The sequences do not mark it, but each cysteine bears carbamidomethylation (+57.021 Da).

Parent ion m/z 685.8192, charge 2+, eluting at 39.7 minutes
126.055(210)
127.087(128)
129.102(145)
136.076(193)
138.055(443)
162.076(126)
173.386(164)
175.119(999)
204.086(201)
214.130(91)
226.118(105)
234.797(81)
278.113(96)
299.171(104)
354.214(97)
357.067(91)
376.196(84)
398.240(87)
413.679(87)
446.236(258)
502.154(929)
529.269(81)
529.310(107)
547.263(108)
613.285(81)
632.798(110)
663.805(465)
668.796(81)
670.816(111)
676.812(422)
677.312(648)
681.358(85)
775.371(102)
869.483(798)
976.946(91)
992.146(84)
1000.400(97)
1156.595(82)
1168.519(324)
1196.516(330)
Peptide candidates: unknown

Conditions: Sample conditions: organism: human gut microbiota; material: fecal microbes (stool). Peptides were produced with trypsin as the protease. Spectra from Orbitrap Fusion, fragmentation method HCD.